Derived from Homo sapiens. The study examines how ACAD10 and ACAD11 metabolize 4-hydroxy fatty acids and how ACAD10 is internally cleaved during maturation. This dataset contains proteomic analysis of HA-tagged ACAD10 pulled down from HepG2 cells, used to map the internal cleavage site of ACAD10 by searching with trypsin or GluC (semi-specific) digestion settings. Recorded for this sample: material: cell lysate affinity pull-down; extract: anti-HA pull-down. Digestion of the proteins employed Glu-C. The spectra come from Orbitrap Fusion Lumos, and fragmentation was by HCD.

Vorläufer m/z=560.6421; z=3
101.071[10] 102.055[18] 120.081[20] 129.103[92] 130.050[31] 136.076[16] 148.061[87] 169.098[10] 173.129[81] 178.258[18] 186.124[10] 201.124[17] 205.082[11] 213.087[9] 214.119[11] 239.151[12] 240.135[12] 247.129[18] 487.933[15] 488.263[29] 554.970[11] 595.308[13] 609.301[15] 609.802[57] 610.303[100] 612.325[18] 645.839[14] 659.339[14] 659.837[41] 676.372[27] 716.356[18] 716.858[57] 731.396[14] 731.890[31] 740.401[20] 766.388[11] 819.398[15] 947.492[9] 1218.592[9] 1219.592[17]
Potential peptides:
1) SIQKYIKSHYKVGE (0.99)
Modified residues: none
Calculated monoisotopic mass: 1678.9043 Da
Share of listed intensity explained: 41%
Bond coverage: 8 of 13
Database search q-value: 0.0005
Species: Homo sapiens
Neutral mass: 1678.904 Da
Peptide ends: one end was not made by the enzyme
Order taken from the database: S1-I2, Y5-I6, S8-H9, Y10-V12
Fragment matches:
m/z 148.061: y1
m/z 173.129: a2
m/z 130.050: y1-H2O
m/z 731.890: y12-NH3^2
m/z 676.372: y11^2
m/z 740.401: y12^2
m/z 102.055: imm(E)
m/z 612.325: y10^2
m/z 201.124: b2
m/z 136.076: imm(Y)
m/z 819.398: y7
m/z 731.396: y12-H2O^2
m/z 595.308: y5
m/z 554.970: precursor-NH3^3
m/z 205.082: y2
m/z 101.071: imm(Q)
m/z 947.492: y8